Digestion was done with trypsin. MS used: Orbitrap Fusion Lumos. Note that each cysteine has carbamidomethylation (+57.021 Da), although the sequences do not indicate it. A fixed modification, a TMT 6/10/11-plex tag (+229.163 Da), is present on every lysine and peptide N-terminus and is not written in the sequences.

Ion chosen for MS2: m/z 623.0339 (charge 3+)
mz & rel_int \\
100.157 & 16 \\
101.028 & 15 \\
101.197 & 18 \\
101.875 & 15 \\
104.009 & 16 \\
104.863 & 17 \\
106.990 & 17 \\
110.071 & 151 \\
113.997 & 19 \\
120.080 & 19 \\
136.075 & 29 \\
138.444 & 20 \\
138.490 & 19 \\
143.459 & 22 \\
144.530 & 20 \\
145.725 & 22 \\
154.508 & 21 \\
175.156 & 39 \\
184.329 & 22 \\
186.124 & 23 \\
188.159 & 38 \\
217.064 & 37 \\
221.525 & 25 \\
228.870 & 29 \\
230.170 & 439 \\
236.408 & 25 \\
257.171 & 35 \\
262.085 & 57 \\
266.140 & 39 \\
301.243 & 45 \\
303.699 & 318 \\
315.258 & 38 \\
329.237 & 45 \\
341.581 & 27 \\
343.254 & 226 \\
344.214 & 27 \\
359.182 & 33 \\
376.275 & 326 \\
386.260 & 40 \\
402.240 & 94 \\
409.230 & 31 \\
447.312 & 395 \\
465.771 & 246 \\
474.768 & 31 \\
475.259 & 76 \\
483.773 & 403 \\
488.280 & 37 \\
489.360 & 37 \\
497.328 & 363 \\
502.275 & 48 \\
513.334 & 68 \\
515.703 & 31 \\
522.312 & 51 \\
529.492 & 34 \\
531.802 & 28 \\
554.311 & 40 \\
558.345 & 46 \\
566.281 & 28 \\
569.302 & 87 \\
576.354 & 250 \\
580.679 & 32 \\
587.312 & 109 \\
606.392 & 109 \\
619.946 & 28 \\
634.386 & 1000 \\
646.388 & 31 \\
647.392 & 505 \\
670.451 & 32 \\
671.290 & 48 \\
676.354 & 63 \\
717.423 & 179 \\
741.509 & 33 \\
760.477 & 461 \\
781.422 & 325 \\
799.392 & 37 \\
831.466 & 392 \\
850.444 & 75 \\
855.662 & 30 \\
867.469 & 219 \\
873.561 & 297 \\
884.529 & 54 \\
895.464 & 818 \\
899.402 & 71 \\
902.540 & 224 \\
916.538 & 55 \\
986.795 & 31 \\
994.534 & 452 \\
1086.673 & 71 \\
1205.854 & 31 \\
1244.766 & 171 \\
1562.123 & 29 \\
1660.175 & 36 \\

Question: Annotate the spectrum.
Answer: y1+ +K = 376.275 | y2+ +A = 447.312 | y3+ +E = 576.354 | y4+ +A = 647.392 | y5+ +L = 760.477 | y6+ +L = 873.561 | y8+ +NV = 1086.673 | b1+ +L = 343.254 | b3+ +PG = 497.328 | b4+ +H = 634.386 | b5+ +M[+15.9949] = 781.422 | b6+ +N = 895.464 | b7+ +V = 994.534 | b8++ +L = 554.311 | y3-H2O+ = 558.345 | b5-CH4SO+ = 717.423 | b6-CH4SO+ = 831.466 | a1+ = 315.258 | a4+ = 606.392 | a6+ = 867.469 | internal M[+15.9949]N = 262.085 | imm H = 110.071 | intact tag = 230.170

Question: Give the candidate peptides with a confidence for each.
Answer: LPGHM[+15.9949]NVLLAEAK (0.99)

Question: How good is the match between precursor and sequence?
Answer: The m/z should be 623.0340 in theory, so the error is -0.2 ppm.

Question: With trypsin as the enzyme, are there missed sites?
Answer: None.